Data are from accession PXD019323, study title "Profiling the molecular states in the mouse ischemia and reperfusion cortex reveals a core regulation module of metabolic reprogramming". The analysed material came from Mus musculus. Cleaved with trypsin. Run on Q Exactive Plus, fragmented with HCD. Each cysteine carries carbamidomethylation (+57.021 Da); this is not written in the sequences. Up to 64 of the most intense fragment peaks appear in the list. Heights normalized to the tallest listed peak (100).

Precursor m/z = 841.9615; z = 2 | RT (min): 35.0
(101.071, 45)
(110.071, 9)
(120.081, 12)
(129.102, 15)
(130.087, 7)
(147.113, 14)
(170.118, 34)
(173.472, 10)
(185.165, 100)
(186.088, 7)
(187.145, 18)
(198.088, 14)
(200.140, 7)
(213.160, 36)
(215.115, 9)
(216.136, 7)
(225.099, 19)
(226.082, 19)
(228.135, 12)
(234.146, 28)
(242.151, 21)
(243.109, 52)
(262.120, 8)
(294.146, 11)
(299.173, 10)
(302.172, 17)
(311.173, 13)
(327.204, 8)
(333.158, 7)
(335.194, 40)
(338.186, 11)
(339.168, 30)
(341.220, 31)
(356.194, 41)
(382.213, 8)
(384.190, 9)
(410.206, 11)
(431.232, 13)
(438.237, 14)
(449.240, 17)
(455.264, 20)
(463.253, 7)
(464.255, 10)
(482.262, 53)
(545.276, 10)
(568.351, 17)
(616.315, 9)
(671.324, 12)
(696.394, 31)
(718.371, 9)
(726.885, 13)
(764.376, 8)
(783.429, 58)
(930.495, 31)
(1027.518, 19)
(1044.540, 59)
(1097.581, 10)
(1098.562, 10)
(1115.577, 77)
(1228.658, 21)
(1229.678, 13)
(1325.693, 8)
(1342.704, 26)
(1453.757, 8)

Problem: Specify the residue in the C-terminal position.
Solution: Lysine (K).

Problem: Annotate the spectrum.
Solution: 147.113 (y1), 234.146 (y2), 335.194 (y3), 482.262 (y4), 696.394 (y5), 783.429 (y6), 930.495 (y7), 1044.540 (y8), 1115.577 (y9), 1228.658 (y10), 1342.704 (y11), 213.160 (b2), 341.220 (b3), 455.264 (b4), 568.351 (b5), 129.102 (y1-18), 130.087 (y1-17), 216.136 (y2-18), 464.255 (y4-18), 1027.518 (y8-17), 726.885 (y12-18^2), 438.237 (b4-17), 185.165 (a2), 186.088 (int AN), 200.140 (int NL-28), 215.115 (int QN-28), 228.135 (int NL), 242.151 (int IQ), 243.109 (int QN), 262.120 (int NF), 299.173 (int NLA), 302.172 (int SK[+86.0368]), 333.158 (int ANF), 356.194 (int IQN), 431.232 (int FSK[+86.0368]-18), 449.240 (int FSK[+86.0368]), 463.253 (int K[+86.0368]FT), 101.071 (Q immonium), 120.081 (F immonium)

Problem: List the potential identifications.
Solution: VIQNLANFSK[+86.0368]FTSK [90%]